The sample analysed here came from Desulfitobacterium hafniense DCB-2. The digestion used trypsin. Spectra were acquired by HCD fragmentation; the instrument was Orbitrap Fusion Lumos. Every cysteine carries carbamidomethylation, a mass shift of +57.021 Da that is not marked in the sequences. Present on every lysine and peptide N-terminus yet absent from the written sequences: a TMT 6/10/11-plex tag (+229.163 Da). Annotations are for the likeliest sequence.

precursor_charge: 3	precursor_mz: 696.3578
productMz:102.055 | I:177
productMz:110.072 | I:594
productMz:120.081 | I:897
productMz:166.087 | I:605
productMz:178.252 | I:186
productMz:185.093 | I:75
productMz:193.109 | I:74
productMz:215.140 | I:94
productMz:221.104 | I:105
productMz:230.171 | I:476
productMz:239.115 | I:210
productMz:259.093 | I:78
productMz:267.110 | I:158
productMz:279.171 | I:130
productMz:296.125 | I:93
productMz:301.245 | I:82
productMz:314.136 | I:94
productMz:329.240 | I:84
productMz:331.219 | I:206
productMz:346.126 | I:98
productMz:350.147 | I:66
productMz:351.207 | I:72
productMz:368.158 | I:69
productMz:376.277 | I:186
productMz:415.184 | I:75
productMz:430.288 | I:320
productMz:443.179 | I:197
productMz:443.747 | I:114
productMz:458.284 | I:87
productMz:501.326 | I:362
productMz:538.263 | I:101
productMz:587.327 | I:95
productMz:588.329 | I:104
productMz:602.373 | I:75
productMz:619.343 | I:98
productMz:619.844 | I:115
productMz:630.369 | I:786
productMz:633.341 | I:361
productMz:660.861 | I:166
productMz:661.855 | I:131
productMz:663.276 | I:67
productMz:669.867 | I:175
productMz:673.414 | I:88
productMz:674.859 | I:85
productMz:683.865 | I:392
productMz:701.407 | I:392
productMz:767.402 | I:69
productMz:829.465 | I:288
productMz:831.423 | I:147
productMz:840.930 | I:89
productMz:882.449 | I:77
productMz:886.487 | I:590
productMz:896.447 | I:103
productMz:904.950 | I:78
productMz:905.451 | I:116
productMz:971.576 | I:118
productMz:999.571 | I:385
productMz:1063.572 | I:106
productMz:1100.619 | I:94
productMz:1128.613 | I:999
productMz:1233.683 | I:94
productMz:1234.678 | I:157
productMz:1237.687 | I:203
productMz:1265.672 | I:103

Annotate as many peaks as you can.
y1 +F = 166.087, y2 +L = 279.171, b1 +T = 331.219, b2 +V = 430.288, b3 +A = 501.326, b4 +E = 630.369, b5 +A = 701.407, b6 +Q = 829.465, b7 +G = 886.487, b8 +L = 999.571, b9 +E = 1128.613, b10 +H = 1265.672, b10^2 = 633.341, b11^2 +T = 683.865, b15^2 = 904.950, b11-H2O^2 = 674.859, b14-H2O^2 = 831.423, a4 = 602.373, a5 = 673.414, a8 = 971.576, a9 = 1100.619, a10 = 1237.687, PS internal = 185.093, HT-H2O internal = 221.104, HT internal = 239.115, EE internal = 259.093, EH internal = 267.110, PSE-H2O internal = 296.125, PSE internal = 314.136, SEE internal = 346.126, EHT-H2O internal = 350.147, EHT internal = 368.158, TPSE internal = 415.184, PSEE internal = 443.179, imm E = 102.055, imm H = 110.072, imm F = 120.081, whole tag = 230.171, b15^2 M+1 = 905.451

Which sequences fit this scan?
TVAEAQGLEHTPSEELF
Chance of being right: 0.99
Lower-ranked matches: none

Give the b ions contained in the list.
b1, b2, b3, b4, b5, b6, b7, b8, b9, b10, b11 and b15.

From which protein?
Alanine dehydrogenase (Dhaf_2068, B8FRW7), residues 355 to 371.